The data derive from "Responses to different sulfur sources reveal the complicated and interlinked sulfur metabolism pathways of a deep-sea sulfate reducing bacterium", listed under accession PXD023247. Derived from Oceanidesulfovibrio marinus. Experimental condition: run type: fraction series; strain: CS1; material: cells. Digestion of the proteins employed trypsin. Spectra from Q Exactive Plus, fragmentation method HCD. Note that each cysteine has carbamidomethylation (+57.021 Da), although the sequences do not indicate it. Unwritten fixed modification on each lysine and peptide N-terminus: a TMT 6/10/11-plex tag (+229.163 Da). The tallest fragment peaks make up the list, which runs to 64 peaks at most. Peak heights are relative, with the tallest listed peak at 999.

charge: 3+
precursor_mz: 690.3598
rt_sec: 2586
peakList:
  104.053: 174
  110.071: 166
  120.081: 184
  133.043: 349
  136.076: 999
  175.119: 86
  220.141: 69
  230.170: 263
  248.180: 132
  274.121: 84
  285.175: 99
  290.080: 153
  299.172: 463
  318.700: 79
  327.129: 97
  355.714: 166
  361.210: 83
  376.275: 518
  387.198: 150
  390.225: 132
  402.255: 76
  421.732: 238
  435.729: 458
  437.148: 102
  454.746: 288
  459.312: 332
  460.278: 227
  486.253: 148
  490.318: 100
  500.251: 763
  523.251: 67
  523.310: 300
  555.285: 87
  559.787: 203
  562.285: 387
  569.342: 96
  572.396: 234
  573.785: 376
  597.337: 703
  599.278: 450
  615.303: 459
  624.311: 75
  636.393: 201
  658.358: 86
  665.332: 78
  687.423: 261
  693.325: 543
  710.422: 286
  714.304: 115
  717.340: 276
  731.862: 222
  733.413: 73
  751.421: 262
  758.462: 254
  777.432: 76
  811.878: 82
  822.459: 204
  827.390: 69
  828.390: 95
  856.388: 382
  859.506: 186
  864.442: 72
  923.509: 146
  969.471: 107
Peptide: MVHICEFTADLM(ox)K
Certainty: 99%
Modified residues: oxidation on M12
Molecular formula: C85[13C]8H151N19[15N]2O25S3
Protein match: (Fe-S)-binding protein (DQK91_17340, A0A6P1ZEM3)
Precursor neutral mass: 2068.058 Da
Marked peaks: {"376.275": "y(1)+", "523.310": "y(2)+", "636.393": "y(3)+", "318.700": "y(3)++", "751.421": "y(4)+", "822.459": "y(5)+", "923.509": "y(6)+", "361.210": "b(1)+", "460.278": "b(2)+", "597.337": "b(3)+", "299.172": "b(3)++", "710.422": "b(4)+", "355.714": "b(4)++", "435.729": "b(5)++", "500.251": "b(6)++", "573.785": "b(7)++", "624.311": "b(8)++", "717.340": "b(10)++", "459.312": "y(2)-CH4SO+", "572.396": "y(3)-CH4SO+", "687.423": "y(4)-CH4SO+", "733.413": "y(4)-H2O+", "758.462": "y(5)-CH4SO+", "859.506": "y(6)-CH4SO+", "615.303": "b(8)-H2O++", "569.342": "a(3)+", "274.121": "internal-IC", "290.080": "internal-CE", "437.148": "internal-CEF", "104.053": "immonium M", "110.071": "immonium H", "120.081": "immonium F", "133.043": "immonium C(cam)", "230.170": "whole tag"}